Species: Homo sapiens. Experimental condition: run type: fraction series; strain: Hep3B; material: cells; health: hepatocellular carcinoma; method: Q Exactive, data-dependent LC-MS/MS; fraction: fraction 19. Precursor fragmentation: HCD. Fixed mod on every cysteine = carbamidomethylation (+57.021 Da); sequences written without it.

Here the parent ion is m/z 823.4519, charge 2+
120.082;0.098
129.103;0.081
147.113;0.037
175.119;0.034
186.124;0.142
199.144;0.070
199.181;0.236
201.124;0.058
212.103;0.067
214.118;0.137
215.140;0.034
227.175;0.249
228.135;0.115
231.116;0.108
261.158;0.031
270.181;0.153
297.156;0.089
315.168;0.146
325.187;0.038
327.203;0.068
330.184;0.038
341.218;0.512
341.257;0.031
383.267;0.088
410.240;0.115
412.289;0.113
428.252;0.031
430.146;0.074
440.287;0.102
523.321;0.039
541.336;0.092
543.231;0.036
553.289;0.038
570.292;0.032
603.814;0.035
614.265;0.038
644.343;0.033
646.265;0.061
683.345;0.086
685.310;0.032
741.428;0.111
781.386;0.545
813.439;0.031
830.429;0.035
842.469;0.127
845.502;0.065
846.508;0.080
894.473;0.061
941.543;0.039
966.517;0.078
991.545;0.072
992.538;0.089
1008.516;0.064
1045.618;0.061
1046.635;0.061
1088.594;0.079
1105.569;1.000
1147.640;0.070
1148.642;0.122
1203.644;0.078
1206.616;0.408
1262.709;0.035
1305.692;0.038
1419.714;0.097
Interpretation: ILNVTPNLPNFFEK
Estimated confidence: 0.99
Modifications: none; Elemental formula: C78H120N18O21; Calculated monoisotopic mass: 1644.8875 Da; Precursor mass error: +1.0 ppm; Share of listed intensity explained: 67%; Bonds covered: 9 of 13; Protein match: Dual specificity protein phosphatase 9 (DUSP9, Q99956); Position in protein: 233-246; Organism: Homo sapiens; Order not fixed by the main ion series: P9-N10, F11-E13
Peak labels:
- 120.082: immonium F
- 129.103: y1-H2O
- 147.113: y1
- 186.124: int NV-CO
- 199.181: a2
- 201.124: int VT
- 212.103: int PN
- 214.118: int NV
- 227.175: b2
- 228.135: int LN
- 297.156: int NVT-H2O
- 315.168: int NVT
- 325.187: int PNL
- 327.203: int LNV
- 341.218: b3
- 412.289: a4
- 428.252: int LNVT
- 440.287: b4
- 523.321: b5-H2O
- 541.336: b5
- 553.289: y9^2
- 570.292: y4
- 603.814: y10^2
- 644.343: y11-H2O^2
- 781.386: y6
- 894.473: y7
- 1008.516: y8
- 1105.569: y9
- 1206.616: y10
- 1305.692: y11